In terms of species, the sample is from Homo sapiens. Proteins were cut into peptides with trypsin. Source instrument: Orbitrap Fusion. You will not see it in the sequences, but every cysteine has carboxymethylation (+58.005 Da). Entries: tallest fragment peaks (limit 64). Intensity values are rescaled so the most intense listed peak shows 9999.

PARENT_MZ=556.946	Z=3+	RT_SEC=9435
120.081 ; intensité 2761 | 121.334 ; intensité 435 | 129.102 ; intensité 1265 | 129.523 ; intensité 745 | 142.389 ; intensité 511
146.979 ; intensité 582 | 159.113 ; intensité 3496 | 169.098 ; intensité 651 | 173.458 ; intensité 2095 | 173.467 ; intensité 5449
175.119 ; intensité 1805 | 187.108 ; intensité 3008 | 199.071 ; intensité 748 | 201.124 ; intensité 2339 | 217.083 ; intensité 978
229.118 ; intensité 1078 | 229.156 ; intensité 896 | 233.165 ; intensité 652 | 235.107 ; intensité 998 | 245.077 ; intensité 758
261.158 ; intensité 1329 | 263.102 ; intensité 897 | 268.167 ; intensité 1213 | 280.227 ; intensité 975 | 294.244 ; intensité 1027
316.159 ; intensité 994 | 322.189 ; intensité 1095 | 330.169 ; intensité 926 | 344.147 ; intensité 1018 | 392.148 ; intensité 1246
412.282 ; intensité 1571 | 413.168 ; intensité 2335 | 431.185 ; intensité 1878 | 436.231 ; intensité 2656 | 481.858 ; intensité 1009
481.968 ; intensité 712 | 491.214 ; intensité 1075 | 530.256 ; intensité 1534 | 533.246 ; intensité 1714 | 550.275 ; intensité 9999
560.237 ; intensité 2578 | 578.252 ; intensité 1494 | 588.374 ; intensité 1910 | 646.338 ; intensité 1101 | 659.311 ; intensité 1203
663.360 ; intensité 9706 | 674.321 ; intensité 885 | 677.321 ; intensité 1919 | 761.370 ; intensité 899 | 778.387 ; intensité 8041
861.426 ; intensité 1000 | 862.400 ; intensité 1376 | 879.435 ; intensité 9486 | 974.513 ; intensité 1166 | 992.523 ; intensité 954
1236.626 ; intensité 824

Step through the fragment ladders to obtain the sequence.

The neutral mass of the precursor (m/z 556.946, 3+) is 1667.816 Da.

The y ions, taken from the C-terminus, build up from water plus a proton (19.018):
y1 175.119: +156.101 = R
y2 322.189: +147.070 = F
y3 436.231: +114.042 = N
y4 550.275: +114.044 = N
y5 663.360: +113.085 = L/I
y6 778.387: +115.027 = D
y7 879.435: +101.048 = T
y8 992.523: +113.088 = L/I
From the last y ion up to MH+: 676.30 = a gap (residues unknown)

The b-ion series, read from the N-terminus, with a start of 1.007 (one proton):
b2 187.108: +186.101 = tentatively S + V, order unknown
b? 530.256: +343.148 = a gap (residues unknown)
b? 677.321: +147.065 = F

From these steps alone: (186.101 Da)(343.148 Da)FLTDLNNFR. Mass does not tell L from I, so L stands for either.

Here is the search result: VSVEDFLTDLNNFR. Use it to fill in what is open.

VS weighs 186.100, for the gap of 186.101.
VED weighs 343.138, for the gap of 343.148.
Peptide mass: 1667.816 Da (calculated).

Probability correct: 99%
Fragment ions: 120.08 is imm. F | 159.11 is a(2) | 169.10 is b(2)-H2O | 175.12 is y(1) | 187.11 is b(2) | 199.07 is internal TD-H2O | 201.12 is internal VE-CO | 217.08 is internal TD | 229.12 is internal VE | 235.11 is internal DF-CO | 245.08 is internal ED | 263.10 is internal DF | 268.17 is b(3)-H2O | 322.19 is y(2) | 330.17 is internal LTD | 344.15 is internal VED | 392.15 is internal EDF | 436.23 is y(3) | 491.21 is internal VEDF | 530.26 is b(5) | 533.25 is y(4)-NH3 | 550.28 is y(4) | 646.34 is y(5)-NH3 | 659.31 is b(6)-H2O | 663.36 is y(5) | 677.32 is b(6) | 761.37 is y(6)-NH3 | 778.39 is y(6) | 861.43 is y(7)-H2O | 862.40 is y(7)-NH3 | 879.44 is y(7) | 974.51 is y(8)-H2O | 992.52 is y(8)